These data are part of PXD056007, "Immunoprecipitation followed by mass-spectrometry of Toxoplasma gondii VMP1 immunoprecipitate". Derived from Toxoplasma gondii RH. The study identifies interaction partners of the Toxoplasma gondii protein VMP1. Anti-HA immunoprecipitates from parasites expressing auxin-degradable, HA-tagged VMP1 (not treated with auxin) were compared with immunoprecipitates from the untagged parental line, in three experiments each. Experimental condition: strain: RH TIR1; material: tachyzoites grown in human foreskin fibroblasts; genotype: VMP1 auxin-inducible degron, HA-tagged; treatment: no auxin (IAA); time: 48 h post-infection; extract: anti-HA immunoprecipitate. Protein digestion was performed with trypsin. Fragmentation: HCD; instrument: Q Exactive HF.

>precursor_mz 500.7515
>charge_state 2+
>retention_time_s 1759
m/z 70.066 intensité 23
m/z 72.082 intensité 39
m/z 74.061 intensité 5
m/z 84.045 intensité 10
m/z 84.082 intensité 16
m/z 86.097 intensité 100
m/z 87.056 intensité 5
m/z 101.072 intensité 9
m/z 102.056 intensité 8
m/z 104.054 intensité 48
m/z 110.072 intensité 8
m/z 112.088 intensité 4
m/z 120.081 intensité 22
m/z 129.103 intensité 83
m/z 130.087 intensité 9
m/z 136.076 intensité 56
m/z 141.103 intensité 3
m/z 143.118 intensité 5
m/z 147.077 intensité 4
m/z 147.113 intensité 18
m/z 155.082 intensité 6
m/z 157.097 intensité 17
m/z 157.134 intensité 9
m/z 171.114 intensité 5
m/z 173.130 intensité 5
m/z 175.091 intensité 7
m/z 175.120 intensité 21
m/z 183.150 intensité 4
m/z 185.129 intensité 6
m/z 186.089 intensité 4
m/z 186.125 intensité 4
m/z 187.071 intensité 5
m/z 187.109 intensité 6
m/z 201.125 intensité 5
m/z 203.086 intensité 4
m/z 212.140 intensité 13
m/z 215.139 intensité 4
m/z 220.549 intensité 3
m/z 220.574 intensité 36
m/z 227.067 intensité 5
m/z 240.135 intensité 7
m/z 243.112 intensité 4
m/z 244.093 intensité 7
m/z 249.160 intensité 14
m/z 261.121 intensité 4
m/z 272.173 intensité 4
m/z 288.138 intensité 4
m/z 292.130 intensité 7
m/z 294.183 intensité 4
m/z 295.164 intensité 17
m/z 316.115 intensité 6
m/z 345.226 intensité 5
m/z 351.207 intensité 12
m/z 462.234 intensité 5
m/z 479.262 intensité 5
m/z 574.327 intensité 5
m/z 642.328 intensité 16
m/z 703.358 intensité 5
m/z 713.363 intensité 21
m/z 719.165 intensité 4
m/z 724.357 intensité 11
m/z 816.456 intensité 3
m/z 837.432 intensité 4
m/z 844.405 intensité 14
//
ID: GVMAYQGFK
Confidence: firm
Modified residues: none | Molecular formula: C46H69N11O12S | Calculated monoisotopic mass: 999.4848 Da | Error: +3.7 ppm | Backbone bonds with an ion: 7 of 8 | From protein: Alveolin domain containing intermediate filament IMC3 (BN1205_038290, A0A0F7V9N9) | Protein positions: 444-452 | Precursor neutral mass: 999.488 Da
Peak identities:
72.08 → immonium V
84.05 → immonium Q-NH3
84.08 → immonium K-NH3
101.07 → immonium Q
104.05 → immonium M
120.08 → immonium F
129.10 → a2
130.09 → y1-NH3
136.08 → immonium Y
147.11 → y1
157.10 → b2
175.09 → int MA-CO
186.09 → int QG
203.09 → int MA
240.14 → y4 2+
288.14 → b3
292.13 → int YQ
294.18 → y2
351.21 → y3
462.23 → y4-NH3
479.26 → y4
642.33 → y5
713.36 → y6
844.41 → y7